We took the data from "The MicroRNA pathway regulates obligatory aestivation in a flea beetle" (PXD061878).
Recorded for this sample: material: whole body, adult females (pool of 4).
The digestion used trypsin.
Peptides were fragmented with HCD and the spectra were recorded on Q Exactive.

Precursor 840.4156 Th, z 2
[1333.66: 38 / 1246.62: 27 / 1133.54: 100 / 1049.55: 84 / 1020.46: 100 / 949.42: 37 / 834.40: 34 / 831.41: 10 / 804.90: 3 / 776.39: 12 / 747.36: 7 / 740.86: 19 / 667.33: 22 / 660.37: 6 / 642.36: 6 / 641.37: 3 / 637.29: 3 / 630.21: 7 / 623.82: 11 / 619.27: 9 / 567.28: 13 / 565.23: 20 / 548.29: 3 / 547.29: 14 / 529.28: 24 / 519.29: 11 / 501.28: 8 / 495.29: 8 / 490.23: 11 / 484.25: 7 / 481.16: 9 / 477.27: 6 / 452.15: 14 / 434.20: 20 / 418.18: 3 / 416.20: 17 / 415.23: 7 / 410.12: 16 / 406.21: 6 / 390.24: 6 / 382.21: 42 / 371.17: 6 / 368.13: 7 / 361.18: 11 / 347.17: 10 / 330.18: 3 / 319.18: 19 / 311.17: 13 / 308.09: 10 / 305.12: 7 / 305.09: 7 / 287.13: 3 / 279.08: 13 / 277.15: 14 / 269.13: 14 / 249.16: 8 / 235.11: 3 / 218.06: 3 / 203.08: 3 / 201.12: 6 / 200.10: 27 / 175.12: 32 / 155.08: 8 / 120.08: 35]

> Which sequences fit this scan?
AGAFSIIADSKEEADR (confident, 99%)

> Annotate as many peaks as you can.
120.08,F immonium
175.12,y1
200.10,b3
201.12,int(SI)
235.11,int(FS)
319.18,a4
347.17,b4
361.18,y3
406.21,a5
416.20,b5-18
434.20,b5
490.23,y4
519.29,a6
529.28,b6-18
547.29,b6
567.28,y10^2
619.27,y5
623.82,y11^2
642.36,b7-18
660.37,b7
667.33,y12^2
740.86,y13^2
747.36,y6
776.39,y14^2
804.90,y15^2
831.41,p-18^2
834.40,y7
949.42,y8
1020.46,y9
1133.54,y10
1246.62,y11
1333.66,y12